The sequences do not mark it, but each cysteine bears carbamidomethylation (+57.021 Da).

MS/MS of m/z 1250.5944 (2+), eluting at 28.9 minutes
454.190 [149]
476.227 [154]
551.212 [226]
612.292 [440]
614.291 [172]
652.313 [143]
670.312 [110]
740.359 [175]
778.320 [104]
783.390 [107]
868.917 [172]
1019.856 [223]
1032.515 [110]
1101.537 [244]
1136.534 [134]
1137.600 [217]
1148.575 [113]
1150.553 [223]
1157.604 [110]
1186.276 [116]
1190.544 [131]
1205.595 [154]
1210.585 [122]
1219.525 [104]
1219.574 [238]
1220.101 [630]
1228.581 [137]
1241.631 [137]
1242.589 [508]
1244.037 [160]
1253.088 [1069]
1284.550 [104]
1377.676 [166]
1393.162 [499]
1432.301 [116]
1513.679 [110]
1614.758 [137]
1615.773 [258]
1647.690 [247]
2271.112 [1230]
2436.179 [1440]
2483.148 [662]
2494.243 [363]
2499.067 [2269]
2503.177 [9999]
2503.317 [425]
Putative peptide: NDNGLAVVM[+15.9949]GHEVSHALAGHGNER
Posterior probability: 0.60
Next best: something unlisted (confidence 0.40)
Precursor neutral mass: 2499.174 Da
Fragment annotation: y5 at 612.292; y11 at 1148.575; y22 at 2271.112; b8 at 783.390

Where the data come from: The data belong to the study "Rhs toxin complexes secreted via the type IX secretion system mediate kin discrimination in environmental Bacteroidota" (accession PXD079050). Sample from Chryseobacterium nematophagum. Sample conditions: material: culture supernatant (secreted proteins); time: overnight culture; extract: TCA precipitation. Proteins were proteolysed with trypsin. The mass spectrometer used for acquisition was timsTOF HT.